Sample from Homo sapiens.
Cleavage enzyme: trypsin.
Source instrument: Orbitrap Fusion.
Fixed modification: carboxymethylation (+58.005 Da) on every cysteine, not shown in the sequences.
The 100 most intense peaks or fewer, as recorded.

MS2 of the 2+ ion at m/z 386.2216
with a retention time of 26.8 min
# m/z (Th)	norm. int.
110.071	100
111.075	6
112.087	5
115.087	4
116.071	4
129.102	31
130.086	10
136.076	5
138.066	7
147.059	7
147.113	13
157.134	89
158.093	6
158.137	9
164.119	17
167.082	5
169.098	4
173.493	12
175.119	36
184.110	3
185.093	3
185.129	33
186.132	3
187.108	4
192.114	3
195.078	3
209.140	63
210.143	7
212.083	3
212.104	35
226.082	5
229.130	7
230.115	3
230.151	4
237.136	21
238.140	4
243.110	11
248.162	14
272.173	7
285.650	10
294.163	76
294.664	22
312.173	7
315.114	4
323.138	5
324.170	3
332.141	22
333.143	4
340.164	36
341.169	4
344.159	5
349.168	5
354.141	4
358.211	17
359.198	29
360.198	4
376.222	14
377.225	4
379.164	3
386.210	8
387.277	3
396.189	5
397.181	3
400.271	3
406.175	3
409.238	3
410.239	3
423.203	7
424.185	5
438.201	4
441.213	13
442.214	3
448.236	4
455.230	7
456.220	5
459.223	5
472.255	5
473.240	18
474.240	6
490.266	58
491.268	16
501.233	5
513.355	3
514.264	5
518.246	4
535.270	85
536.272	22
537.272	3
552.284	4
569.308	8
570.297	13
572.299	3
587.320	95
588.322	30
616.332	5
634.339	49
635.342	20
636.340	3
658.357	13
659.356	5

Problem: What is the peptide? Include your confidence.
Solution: LAPNQTK [confident, 99%]

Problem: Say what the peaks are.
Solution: 129.10 -> y(1)-H2O, 130.09 -> y(1)-NH3, 147.11 -> y(1), 157.13 -> a(2), 158.14 -> a(2) M+1, 185.13 -> b(2), 186.13 -> b(2) M+1, 230.15 -> y(2)-H2O, 248.16 -> y(2), 285.65 -> y(5)-NH3^2, 294.16 -> y(5)^2, 294.66 -> y(5)^2 M+1, 340.16 -> internal PNQ, 341.17 -> internal PNQ M+1, 344.16 -> internal NQT, 358.21 -> y(3)-H2O, 359.20 -> y(3)-NH3, 360.20 -> y(3)-NH3 M+1, 376.22 -> y(3), 377.23 -> y(3) M+1, 441.21 -> internal PNQT, 442.21 -> internal PNQT M+1, 472.26 -> y(4)-H2O, 473.24 -> y(4)-NH3, 474.24 -> y(4)-NH3 M+1, 490.27 -> y(4), 491.27 -> y(4) M+1, 569.31 -> y(5)-H2O, 570.30 -> y(5)-NH3, 587.32 -> y(5), 588.32 -> y(5) M+1, 658.36 -> y(6), 659.36 -> y(6) M+1

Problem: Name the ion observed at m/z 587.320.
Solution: m/z 587.320 is due to y(5), that is, the last 5 residues (PNQTK), charge 1+.

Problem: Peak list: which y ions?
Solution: y1, y2, y3, y4, y5 and y6.

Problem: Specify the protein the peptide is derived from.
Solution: Protein 4.1 (EPB41, P11171), residues 355 to 361.